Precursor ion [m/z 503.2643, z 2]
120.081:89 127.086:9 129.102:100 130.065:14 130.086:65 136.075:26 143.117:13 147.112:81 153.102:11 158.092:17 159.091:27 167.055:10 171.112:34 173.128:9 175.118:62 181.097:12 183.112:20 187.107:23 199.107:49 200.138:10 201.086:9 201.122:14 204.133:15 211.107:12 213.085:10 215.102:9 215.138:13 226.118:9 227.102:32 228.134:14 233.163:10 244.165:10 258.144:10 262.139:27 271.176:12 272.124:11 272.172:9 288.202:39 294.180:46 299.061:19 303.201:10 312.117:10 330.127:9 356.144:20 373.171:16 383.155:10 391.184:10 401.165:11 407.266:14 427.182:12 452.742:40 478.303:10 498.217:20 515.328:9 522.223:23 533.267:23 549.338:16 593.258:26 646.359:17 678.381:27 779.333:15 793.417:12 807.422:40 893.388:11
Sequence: TPEEAALFK (prob. 99%)
Mods: none | Formula: C46H72N10O15 | Monoisotopic mass: 1004.5179 Da | Mass error: -3.8 ppm | Explained intensity: 50% | Species: Mus musculus
Explained peaks: y1 (147.112); y2 (294.180); y3 (407.266); y4 (478.303); y5 (549.338); y6 (678.381); y7 (807.422); y8++ (452.742); b2 (199.107); y1-H2O (129.102); y1-NH3 (130.086); b2-H2O (181.097); a2 (171.112); int EAA (272.124); int EEA-H2O (312.117); int EEA (330.127); int PEE (356.144); int EEAA (401.165); int PEEA (427.182); int PEEAA (498.217); immonium F (120.081)

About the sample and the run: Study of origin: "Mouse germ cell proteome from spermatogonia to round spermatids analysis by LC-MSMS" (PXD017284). Species sampled: Mus musculus. The sample: material: male germ cells; fraction: fraction 1. Proteolysis was carried out with trypsin. Fragmentation was carried out by HCD, with Q Exactive HF as the instrument.